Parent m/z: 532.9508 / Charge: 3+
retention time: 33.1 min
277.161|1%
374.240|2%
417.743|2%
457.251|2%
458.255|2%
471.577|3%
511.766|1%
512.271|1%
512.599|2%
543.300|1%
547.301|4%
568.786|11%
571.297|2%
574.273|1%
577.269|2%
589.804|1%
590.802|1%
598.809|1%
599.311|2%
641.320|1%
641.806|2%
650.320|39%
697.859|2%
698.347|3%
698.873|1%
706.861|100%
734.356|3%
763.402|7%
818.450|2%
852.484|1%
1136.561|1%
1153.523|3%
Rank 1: AILYNYREAENLK
ID confidence: 99%
PTMs: none
Elemental formula: C72H113N19O22
Explained intensity: 83%
Backbone bonds with an ion: 7 of 12
Protein: Complement C3 (C3, Q2UVX4)
Residues: 848-860
Species: Bos taurus
Observed mass: 1595.831 Da
Order taken from the database: Y6-E8, A9-E10, N11-K13
Fragment matches:
277.161|1% = ?
374.240|2% = y3
417.743|2% = ?
457.251|2% = ?
458.255|2% = ?
471.577|3% = y11 3+
511.766|1% = y8 2+
512.271|1% = b8 2+
512.599|2% = ?
543.300|1% = ?
547.301|4% = ?
568.786|11% = y9 2+
571.297|2% = ?
574.273|1% = ?
577.269|2% = ?
589.804|1% = ?
590.802|1% = ?
598.809|1% = ?
599.311|2% = ?
641.320|1% = y10-H2O 2+
641.806|2% = y10-NH3 2+
650.320|39% = y10 2+
697.859|2% = y11-H2O 2+
698.347|3% = y11-NH3 2+
698.873|1% = ?
706.861|100% = y11 2+
734.356|3% = ?
763.402|7% = y12 2+
818.450|2% = ?
852.484|1% = ?
1136.561|1% = y9
1153.523|3% = ?
Looks chimeric with: RGHLFLQTDQPVYNPGQR [z=4] - y4 457.251, y5 571.297, y6 734.356, b7 852.484

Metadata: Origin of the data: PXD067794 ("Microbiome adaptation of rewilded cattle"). Material from Bos taurus was analysed. Sample conditions: material: feces; setting: rewilded free-ranging herd, forest and coastal foraging; extract: microbial cell protein, in-gel tryptic digest. Digestion of the proteins employed trypsin. Data acquired on timsTOF Pro.